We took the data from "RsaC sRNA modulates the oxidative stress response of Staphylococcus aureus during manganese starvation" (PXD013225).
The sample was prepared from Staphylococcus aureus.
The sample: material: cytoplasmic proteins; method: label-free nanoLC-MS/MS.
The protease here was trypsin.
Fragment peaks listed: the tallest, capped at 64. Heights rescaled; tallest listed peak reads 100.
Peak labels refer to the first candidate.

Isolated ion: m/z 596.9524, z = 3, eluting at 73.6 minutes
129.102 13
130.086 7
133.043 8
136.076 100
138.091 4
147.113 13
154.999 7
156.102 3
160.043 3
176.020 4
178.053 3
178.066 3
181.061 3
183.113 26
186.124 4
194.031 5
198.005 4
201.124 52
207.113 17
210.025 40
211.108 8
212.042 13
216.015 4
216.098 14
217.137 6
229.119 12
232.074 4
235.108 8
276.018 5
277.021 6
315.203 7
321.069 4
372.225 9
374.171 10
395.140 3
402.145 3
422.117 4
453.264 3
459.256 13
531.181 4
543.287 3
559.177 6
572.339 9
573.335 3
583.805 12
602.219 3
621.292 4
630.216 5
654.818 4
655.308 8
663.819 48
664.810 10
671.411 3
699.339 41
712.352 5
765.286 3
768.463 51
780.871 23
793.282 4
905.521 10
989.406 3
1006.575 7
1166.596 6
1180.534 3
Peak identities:
129.10: y1-18
130.09: y1-17
133.04: Imm-C(cam)
136.08: Imm-Y
147.11: y1
201.12: a2
207.11: YA-28 internal
211.11: b2-18
229.12: b2
232.07: AC(cam) internal
235.11: YA internal
315.20: y3
321.07: C(cam)C(cam) internal
372.23: y4
374.17: b3-18
395.14: YAC(cam) internal
422.12: C(cam)C(cam)T internal
453.26: y9^2+
459.26: y5
559.18: C(cam)C(cam)TH internal
572.34: y6
583.81: y11^2+
654.82: y12-18^2+
655.31: y12-17^2+
663.82: y12^2+
671.41: y7
699.34: y13^2+
768.46: y8
780.87: y14^2+
905.52: y9
1006.58: y10
1166.60: y11
Peptide candidates: {"EVYAC(cam)C(cam)THPVLSGPAK": 0.99}
Calculated mass: 1787.8335 Da | Mass error: +1.1 ppm | Cleavages seen: 13 of 15 | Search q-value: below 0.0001 | Protein match: Ribose-phosphate pyrophosphokinase (prs, P65236) | Residues: 251-266 | Order not fixed by the main ion series: E1-V2, P14-A15